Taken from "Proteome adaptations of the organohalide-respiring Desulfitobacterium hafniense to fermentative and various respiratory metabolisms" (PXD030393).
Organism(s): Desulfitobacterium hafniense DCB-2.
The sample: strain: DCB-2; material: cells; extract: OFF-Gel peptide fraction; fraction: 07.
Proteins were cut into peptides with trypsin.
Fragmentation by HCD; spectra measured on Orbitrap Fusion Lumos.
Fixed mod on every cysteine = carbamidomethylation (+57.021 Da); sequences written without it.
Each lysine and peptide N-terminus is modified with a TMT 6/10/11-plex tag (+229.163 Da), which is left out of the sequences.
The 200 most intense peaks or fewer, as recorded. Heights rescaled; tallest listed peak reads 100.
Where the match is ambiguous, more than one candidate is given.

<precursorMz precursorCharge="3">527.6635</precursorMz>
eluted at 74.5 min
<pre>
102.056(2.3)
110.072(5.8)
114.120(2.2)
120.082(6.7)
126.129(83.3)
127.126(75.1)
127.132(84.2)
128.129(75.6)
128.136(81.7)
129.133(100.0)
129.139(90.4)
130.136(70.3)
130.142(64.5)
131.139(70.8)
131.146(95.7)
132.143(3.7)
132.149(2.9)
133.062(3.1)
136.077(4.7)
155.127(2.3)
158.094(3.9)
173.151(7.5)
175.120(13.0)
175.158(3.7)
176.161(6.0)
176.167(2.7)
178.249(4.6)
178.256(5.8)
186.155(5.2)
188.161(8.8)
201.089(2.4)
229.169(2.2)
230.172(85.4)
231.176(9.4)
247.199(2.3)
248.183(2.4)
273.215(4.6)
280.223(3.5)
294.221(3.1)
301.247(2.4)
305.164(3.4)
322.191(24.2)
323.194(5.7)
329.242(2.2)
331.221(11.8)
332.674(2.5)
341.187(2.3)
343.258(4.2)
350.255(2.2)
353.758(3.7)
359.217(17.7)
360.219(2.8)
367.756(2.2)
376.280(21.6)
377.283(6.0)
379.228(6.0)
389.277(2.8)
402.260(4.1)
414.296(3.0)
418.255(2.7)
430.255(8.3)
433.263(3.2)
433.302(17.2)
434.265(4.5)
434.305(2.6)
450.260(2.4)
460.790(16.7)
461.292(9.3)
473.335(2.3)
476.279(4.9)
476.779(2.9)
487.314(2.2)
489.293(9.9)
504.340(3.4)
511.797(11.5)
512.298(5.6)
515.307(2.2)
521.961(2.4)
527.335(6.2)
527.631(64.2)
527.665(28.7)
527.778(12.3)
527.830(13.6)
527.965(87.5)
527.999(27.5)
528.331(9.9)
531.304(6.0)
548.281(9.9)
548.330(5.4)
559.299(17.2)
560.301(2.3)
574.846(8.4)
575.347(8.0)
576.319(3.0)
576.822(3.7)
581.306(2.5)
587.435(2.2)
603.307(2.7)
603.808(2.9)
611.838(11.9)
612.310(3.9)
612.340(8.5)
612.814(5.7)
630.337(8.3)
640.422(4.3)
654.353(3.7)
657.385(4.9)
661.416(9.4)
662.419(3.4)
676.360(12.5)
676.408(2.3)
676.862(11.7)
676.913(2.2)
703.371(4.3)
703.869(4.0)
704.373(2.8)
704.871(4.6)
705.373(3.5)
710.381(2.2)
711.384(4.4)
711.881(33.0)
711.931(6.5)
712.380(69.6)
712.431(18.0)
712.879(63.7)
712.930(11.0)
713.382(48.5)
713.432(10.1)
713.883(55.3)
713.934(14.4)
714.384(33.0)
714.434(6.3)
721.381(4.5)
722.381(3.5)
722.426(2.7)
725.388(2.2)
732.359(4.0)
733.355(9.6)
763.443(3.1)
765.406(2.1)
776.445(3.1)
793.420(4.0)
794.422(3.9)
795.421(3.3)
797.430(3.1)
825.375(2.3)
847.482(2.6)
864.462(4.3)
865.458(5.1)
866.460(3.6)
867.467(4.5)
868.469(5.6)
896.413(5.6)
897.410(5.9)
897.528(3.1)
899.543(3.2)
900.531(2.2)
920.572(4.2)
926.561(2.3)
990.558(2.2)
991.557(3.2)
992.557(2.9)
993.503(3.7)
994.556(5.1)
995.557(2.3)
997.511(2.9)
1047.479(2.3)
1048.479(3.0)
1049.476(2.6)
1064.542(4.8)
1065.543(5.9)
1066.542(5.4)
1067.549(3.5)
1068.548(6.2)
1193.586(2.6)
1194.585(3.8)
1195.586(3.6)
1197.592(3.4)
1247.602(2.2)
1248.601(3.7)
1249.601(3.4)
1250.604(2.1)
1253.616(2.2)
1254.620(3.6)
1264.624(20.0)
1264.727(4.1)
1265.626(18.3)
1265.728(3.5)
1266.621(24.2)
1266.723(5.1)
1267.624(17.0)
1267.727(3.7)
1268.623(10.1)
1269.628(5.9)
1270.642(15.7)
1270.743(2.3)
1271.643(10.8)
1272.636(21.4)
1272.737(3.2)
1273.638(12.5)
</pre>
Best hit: KFADLDGK
Reliability: highly likely, 90%
Elemental formula: C64[13C]12H124N13[15N]3O19
Protein match: Putative cell wall binding repeat 2-containing protein (Dhaf_4483, B8FWI6)
Residues: 660-667
Species: Desulfitobacterium hafniense
Annotation:
y1: 376.28
y2: 433.30
y3: 548.33
y4: 661.42
y5: 776.45
y6: 847.48
y7: 994.56
b1: 587.44
b1++: 294.22
b2++: 367.76
b4: 920.57
b4++: 460.79
b6++: 574.85
y3-NH3: 531.30
p+++: 527.67
F immonium: 120.08
whole tag: 230.17
tag reporter: 126.13
tag reporter: 127.13
tag reporter: 127.13
tag reporter: 128.13
tag reporter: 128.14
tag reporter: 129.13
tag reporter: 129.14
tag reporter: 130.14
tag reporter: 130.14
tag reporter: 131.14
tag reporter: 131.15
tag reporter isotope: 132.14
tag reporter isotope: 132.15
whole tag isotope: 231.18
y1 isotope: 377.28
y2 isotope: 434.31
b4++ isotope: 461.29
b6++ isotope: 575.35
y4 isotope: 662.42
y7 isotope: 995.56